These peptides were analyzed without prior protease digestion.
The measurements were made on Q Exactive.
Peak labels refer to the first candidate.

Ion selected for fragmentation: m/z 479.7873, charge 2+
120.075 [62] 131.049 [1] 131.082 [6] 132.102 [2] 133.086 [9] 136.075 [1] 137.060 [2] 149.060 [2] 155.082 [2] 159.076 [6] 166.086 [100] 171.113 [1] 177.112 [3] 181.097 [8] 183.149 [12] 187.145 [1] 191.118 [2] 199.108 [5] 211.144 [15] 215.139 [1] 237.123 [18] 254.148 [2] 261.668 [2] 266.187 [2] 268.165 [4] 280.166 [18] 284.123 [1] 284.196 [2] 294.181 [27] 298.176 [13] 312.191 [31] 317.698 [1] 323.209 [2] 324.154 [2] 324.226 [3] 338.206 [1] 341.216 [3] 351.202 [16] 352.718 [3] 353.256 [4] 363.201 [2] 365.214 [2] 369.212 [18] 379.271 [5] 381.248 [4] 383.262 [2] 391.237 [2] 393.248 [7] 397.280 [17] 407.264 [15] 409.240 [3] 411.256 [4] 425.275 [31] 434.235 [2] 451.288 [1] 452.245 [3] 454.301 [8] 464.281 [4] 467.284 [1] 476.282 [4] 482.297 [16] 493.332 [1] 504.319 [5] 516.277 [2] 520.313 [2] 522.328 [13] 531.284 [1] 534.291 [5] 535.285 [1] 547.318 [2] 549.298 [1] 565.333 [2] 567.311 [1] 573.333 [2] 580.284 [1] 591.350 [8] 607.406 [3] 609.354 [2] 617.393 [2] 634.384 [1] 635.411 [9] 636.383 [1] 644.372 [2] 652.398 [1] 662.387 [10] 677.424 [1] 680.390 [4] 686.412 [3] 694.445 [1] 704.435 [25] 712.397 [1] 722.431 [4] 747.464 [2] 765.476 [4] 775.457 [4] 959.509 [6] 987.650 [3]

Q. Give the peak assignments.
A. 166.086 is y1; 237.123 is y2; 324.154 is y3; 534.291 is y5; 211.144 is b2; 312.191 is b3; 425.275 is b4; 522.328 is b5; 635.411 is b6; 516.277 is y5-H2O; 294.181 is b3-H2O; 407.264 is b4-H2O; 504.319 is b5-H2O; 704.435 is b7-H2O; 183.149 is a2; 284.196 is a3; 397.280 is a4; 131.082 is int. SA-CO; 159.076 is int. SA; 171.113 is int. PT-CO; 181.097 is int. PT-H2O; 187.145 is int. TI-CO; 199.108 is int. PT; 215.139 is int. TI; 280.166 is int. PLS-H2O; 298.176 is int. PLS; 324.226 is int. IPL; 369.212 is int. PLSA

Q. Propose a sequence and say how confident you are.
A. {"LPTIPLSAF": "98%"}

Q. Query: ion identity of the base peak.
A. m/z 166.086 is y1: the last residue (F), charge 1+.

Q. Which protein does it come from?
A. Protein ENL (MLLT1, Q03111), residues 161 to 169.

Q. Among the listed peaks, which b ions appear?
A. b2, b3, b4, b5 and b6.